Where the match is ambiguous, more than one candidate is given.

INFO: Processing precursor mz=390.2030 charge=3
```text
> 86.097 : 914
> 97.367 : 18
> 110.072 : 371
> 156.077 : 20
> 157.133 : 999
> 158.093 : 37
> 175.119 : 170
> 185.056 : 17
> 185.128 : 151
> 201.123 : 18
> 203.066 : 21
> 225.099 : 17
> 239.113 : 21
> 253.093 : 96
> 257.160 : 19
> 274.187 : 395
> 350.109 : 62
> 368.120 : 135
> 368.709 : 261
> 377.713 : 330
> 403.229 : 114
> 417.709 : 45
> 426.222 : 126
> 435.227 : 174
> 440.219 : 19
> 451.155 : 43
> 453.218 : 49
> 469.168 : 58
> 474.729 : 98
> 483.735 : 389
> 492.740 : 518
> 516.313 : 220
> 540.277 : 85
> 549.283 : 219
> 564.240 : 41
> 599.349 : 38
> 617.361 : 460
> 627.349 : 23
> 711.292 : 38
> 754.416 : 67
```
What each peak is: 175.119 is y(1) +R, 274.187 is y(2) +V, 403.229 is y(3) +E, 516.313 is y(4) +L, 617.361 is y(5) +T, 754.416 is y(6) +H, 377.713 is y(6)(2+), 435.227 is y(7)(2+) +D, 492.740 is y(8)(2+) +D, 549.283 is y(9)(2+) +L, 185.128 is b(2) +AL, 158.093 is y(1)-17, 257.160 is y(2)-17, 599.349 is y(5)-18, 368.709 is y(6)-18(2+), 426.222 is y(7)-18(2+), 483.735 is y(8)-18(2+), 540.277 is y(9)-18(2+), 157.133 is a(2), 225.099 is int(DH-28), 239.113 is int(HT), 253.093 is int(DH), 368.120 is int(DDH), 469.168 is int(DDHT), 86.097 is immonium L/I, 110.072 is immonium H
Sequences that fit:
  ALDDHTLEVR, 0.99
PTMs: none
Molecular formula: C49H81N15O18
Theoretical neutral mass: 1167.5884 Da
Bonds covered: 9 of 9
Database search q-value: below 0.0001
Neutral mass: 1167.587 Da

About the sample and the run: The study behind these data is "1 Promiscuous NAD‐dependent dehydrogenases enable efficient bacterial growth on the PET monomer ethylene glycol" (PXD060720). The sample originates from Paracoccus denitrificans SD1. Recorded for this sample: material: cells. enzyme=trypsin. How were the spectra acquired? On Orbitrap Exploris 480, using HCD.